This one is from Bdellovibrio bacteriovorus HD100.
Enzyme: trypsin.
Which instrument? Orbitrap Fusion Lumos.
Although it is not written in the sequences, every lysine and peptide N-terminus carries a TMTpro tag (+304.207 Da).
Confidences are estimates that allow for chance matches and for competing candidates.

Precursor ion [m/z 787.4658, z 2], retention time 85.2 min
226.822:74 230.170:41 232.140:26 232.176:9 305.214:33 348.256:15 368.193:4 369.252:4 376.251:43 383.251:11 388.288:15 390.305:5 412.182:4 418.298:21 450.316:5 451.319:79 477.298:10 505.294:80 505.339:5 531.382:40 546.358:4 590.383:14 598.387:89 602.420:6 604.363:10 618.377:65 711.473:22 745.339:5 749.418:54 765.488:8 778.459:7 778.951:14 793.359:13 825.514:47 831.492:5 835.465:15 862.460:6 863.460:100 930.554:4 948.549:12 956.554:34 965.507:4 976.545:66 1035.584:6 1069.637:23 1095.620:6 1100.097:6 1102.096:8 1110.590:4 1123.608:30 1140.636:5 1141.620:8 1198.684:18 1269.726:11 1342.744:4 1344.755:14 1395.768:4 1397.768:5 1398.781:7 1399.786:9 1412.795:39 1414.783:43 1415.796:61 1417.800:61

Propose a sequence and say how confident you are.
1. AEIMNIFK, 99%

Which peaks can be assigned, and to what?
b5	863.460
y2	598.387
b2	505.294
y1	451.319
b6	976.545
b3	618.377
b4	749.418
y4	825.514
b1	376.251
y5	956.554
whole tag	305.214
b7	1123.608
y6	1069.637
y3	711.473
y7	1198.684
a5	835.465
a1	348.256
a3	590.383
precursor-NH3++	778.951
a6	948.549
a2	477.298
precursor-H2O++	778.459
a7	1095.620

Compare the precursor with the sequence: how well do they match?
The error is -1.5 ppm relative to the theoretical m/z of 787.4670.

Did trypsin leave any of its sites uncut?
No.